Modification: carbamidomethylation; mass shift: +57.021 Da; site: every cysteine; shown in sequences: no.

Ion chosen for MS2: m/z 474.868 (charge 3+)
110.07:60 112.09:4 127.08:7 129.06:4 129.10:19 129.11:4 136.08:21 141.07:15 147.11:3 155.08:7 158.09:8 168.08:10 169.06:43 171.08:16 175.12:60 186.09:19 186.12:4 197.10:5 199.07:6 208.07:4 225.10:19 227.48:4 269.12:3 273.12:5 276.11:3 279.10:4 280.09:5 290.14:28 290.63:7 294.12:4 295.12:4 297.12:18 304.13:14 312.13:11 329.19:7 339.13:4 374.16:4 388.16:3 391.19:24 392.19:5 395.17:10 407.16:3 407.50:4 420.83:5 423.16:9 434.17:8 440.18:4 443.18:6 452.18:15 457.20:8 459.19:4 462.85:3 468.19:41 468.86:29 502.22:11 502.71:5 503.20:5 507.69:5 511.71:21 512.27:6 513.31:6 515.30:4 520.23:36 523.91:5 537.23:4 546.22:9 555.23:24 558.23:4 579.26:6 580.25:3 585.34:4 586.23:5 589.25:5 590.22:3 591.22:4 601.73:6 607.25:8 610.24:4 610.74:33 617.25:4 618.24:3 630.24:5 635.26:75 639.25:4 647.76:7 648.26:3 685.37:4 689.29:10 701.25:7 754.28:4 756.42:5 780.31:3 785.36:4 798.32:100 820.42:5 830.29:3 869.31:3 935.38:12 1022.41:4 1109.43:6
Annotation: y1 +R at 175.12 | y3 +TD at 391.19 | y4 +E at 520.23 | y5 +D at 635.26 | y6 +Y at 798.32 | y7 +H at 935.38 | y7 2+ at 468.19 | y8 +S at 1022.41 | y8 2+ at 511.71 | y9 +S at 1109.43 | y9 2+ at 555.23 | y11 2+ +GQ at 647.76 | b2 +QG at 186.09 | b8 2+ at 452.18 | y2-NH3 at 273.12 | y3-NH3 at 374.16 | y4-H2O at 502.22 | y5-H2O at 617.25 | y5-NH3 at 618.24 | y6-H2O at 780.31 | y7-H2O 2+ at 459.19 | y8-H2O 2+ at 502.71 | y8-NH3 2+ at 503.20 | y9-H2O 2+ at 546.22 | y10-H2O 2+ at 610.24 | y10-NH3 2+ at 610.74 | y11-NH3 2+ at 639.25 | b2-H2O at 168.08 | b2-NH3 at 169.06 | b3-NH3 at 297.12 | b6-H2O at 607.25 | b6-H2O 2+ at 304.13 | b8-H2O 2+ at 443.18 | b9-H2O 2+ at 507.69 | b10-H2O 2+ at 558.23 | a2 at 158.09 | prec-H2O 3+ at 468.86 | SH-CO internal at 197.10 | SH internal at 225.10 | SSH-H2O internal at 294.12 | SSH internal at 312.13 | SHY internal at 388.16 | QSSH internal at 440.18 | H immonium at 110.07 | R-NH3 immonium at 112.09 | R immonium at 129.11 | Y immonium at 136.08
Leading candidate: QGQSSHYDETDR [99%]
Modifications: none
Theoretical neutral mass: 1421.5807 Da
Bonds covered: 10 of 11
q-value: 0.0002
From protein: Repetin (RPTN, A0A3Q1M4I0)
Species: Bos taurus
Precursor neutral mass: 1421.582 Da

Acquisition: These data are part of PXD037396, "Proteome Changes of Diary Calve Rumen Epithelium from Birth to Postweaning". The sample was taken from Bos taurus. Rumen epithelium ground in liquid nitrogen, lysed in urea buffer, reduced, alkylated, acetone precipitated, trypsin digested and C18 desalted. Label-free nanoLC-MS/MS on a C18 column with a Q Exactive HF, data-dependent top-40 HCD. Recorded for this sample: strain: Holstein; material: rumen epithelium. The protease here was trypsin. MS/MS on Q Exactive HF, fragmentation by HCD.